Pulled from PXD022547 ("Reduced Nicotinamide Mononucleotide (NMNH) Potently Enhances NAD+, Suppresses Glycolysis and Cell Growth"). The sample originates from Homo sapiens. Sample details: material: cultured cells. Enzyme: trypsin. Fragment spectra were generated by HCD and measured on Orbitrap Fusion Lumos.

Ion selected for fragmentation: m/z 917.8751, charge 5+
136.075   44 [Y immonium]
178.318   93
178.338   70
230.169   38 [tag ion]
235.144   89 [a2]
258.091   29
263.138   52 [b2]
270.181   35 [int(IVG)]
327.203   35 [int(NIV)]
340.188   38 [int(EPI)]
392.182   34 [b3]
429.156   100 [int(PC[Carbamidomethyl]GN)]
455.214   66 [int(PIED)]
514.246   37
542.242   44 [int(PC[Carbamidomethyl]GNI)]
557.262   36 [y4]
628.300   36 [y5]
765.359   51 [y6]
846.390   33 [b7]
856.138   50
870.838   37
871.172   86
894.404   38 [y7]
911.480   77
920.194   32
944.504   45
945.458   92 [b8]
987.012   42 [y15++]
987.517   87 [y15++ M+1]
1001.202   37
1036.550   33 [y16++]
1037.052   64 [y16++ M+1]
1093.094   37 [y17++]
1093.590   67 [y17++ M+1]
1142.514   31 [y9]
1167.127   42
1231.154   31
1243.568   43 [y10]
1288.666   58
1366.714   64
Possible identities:
#1 YVEPIEDVPC[Carbamidomethyl]GNIVGLVGVDQFLVK[TMT6plex]TGTITTFEHAHNMR - 90%
Modified residues: carbamidomethylation on C10 and a TMT 6/10/11-plex tag on K25 | Molecular formula: C202[13C]4H323N52[15N]O61S2 | Monoisotopic mass: 4584.3348 Da | Mass error: +0.9 ppm | Bonds covered: 13 of 38 | From protein: Elongation factor 2 (EEF2, P13639) | Residues: 457-495 | Taxon: Homo sapiens | Observed mass: 4584.339 Da | Order not fixed by the main ion series: Y1-V2, P4-D7, P9-F22, K25-I29, T31-F32, H36-R39